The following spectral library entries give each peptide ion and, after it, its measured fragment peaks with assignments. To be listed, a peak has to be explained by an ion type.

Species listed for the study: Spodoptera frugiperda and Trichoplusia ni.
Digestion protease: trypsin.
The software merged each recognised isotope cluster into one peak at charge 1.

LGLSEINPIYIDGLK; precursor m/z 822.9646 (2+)
129.1021 235 y1-H2O
130.0862 148 y1-NH3
136.0755 291 imm Y
143.1176 160 a2
147.1125 317 y1
171.1125 350 b2
240.1337 126 int(GLS-H2O)
258.1444 221 int(GLS)
284.1967 161 b3
312.1552 429 int(LSE-H2O)
317.2178 360 y3
325.1868 240 int(INP)
330.1652 272 int(LSE)
353.2179 118 b4-H2O
374.2060 269 int(PIY)
387.1869 198 int(GLSE)
432.2450 368 y4
472.2785 118 a5
482.2618 200 b5-H2O
500.2717 163 b5
545.3288 298 y5
602.3197 208 int(PIYID)
708.3899 569 y6
918.5282 999 y8
1032.5706 557 y9
1145.6564 275 y10
1274.6970 90 y11
1361.7271 180 y12
Match confidence: 99%

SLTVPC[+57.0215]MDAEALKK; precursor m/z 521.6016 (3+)
129.1024 301 y1-H2O
130.0865 74 y1-NH3
133.0431 34 imm C(cam)
147.1129 114 y1
159.0766 47 int(DA-CO)
173.1286 999 a2
183.1135 31 b2-H2O
187.0714 43 int(DA)
201.1234 201 b2
215.1391 43 int(LT)
230.0957 85 int(PC[+57.0215]-CO)
242.1866 28 int(LK)
258.0905 159 int(PC[+57.0215])
272.1247 33 int(AEA)
275.2079 71 y2
284.1604 116 b3-H2O
302.1703 46 b3
383.2293 38 b4-H2O
387.1504 37 int(DAEA)
459.3293 47 y4
504.1591 68 int(PC[+57.0215]MD)
659.4095 51 y6
704.2372 29 int(PC[+57.0215]MDAE)
774.4333 70 y7
905.4761 69 y8
1065.5063 151 y9
1162.5599 421 y10
Match confidence: 99%

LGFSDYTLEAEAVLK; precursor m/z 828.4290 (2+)
120.0810 999 imm F
129.1024 91 y1-H2O
130.0864 60 y1-NH3
136.0757 458 imm Y
147.1128 114 y1
171.1129 104 b2
260.1967 130 y2
292.1290 43 int(GFS)
318.1813 38 b3
350.1335 55 int(FSD)
359.2651 53 y3
371.1906 66 int(AEAV)
430.3025 92 y4
559.3434 46 y5
630.3819 59 y6
759.4253 62 y7
872.5098 89 y8
973.5586 124 y9
1136.6169 55 y10
1338.6801 55 y12
Match confidence: 99%

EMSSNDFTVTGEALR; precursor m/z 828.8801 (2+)
120.0811 99 imm F
147.0765 93 int(SS-CO)
157.0609 88 int(SS-H2O)
157.1336 76 int(AL-CO)
158.0924 49 y1-NH3
175.0716 106 int(SS)
175.1192 420 y1
185.1276 58 int(AL)
202.0825 85 int(SN)
219.0800 43 int(MS)
230.0774 98 int(ND)
233.0955 535 a2
243.0801 184 b2-H2O
258.1448 58 int(VTG)
261.0914 228 b2
271.1765 59 y2-NH3
288.2030 107 y2
289.1150 64 int(SSN)
317.1086 132 int(SND)
330.1117 302 b3-H2O
359.2398 324 y3
404.1411 191 int(SSND)
488.2848 64 y4
545.3049 459 y5
646.2172 99 b6-H2O
646.3520 999 y6
745.4206 641 y7
846.4681 997 y8
975.5323 55 y9-H2O
993.5365 700 y9
1090.5468 51 y10-H2O
1108.5641 425 y10
1205.5820 47 y11-NH3
1222.6067 282 y11
1309.6390 244 y12
1379.6479 59 y13-NH3
1396.6714 377 y13
Match confidence: 99%

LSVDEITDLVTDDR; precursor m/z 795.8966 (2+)
158.0926 65 y1-NH3
159.1126 156 int(SV-CO)
173.1284 273 a2
175.1191 625 y1
183.1129 130 b2-H2O
187.1078 163 int(SV)
197.1288 84 int(IT-H2O)
201.1234 412 b2
215.1021 122 int(VD)
215.1393 101 int(IT)
217.0818 33 int(TD)
229.1183 94 int(DL)
243.1345 71 int(EI)
245.0764 289 int(DE)
273.1183 65 y2-NH3
282.1803 159 b3-H2O
290.1458 653 y2
302.1349 166 int(SVD)
312.1545 64 int(ITD-H2O)
330.1672 73 int(ITD)
344.1427 139 int(VDE)
358.1606 147 int(DEI)
405.1719 61 y3
415.2186 70 b4
431.1775 95 int(SVDE)
506.2220 286 y4
526.2498 59 b5-H2O
544.2605 35 b5
605.2867 197 y5
718.3751 531 y6
833.3990 257 y7
934.4481 999 y8
1047.5261 490 y9
1158.5660 52 y10-H2O
1176.5750 207 y10
1291.6029 460 y11
1390.6652 71 y12
Match confidence: 99%